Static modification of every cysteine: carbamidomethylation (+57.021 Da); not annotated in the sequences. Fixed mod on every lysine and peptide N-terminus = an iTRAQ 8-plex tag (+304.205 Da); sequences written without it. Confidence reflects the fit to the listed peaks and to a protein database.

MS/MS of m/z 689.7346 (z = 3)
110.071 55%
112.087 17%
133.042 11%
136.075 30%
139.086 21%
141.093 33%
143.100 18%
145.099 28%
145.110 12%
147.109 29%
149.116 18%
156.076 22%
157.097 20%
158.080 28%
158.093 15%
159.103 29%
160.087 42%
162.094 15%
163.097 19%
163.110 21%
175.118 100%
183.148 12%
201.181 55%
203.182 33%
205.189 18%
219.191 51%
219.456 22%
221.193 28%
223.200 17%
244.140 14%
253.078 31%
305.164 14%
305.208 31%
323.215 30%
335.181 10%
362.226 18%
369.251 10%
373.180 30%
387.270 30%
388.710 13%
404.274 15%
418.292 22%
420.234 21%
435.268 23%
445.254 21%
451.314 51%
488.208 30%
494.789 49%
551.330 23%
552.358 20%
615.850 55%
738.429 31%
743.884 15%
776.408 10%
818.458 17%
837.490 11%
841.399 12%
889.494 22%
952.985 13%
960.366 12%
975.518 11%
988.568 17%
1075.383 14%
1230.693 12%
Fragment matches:
- y1+ +K, 451.314
- y2+ +T, 552.358
- y4+ +GE, 738.429
- y5+ +V, 837.490
- b4+, 776.408
- b4++, 388.710
- b5+ +I, 889.494
- b5++, 445.254
- b6+ +V, 988.568
- b6++, 494.789
- b7++ +L, 551.330
- b8+ +E, 1230.693
- b8++, 615.850
- imm. R-NH3, 112.087
Best candidate: REGEIVLEVGETK
Chance of being right: 0.99
Also possible: none
PTMs: only the fixed ones
Molecular formula: C76[13C]14H155N23[15N]2O29
Calculated mass: 2066.1833 Da
Precursor mass error: -0.6 ppm
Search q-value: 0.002
Protein match: protein-glutamine gamma-glutamyltransferase (B6CGM1)
Location: 606-618
Species: Penaeus vannamei
Neutral mass: 2066.182 Da
Stretches of unproven order: R1-E4, G10-E11

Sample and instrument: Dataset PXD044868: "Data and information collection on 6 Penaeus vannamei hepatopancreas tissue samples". Organism(s): Penaeus vannamei. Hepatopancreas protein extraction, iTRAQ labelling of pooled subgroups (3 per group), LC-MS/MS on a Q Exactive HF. enzyme=trypsin. The peptides were measured on Q Exactive HF.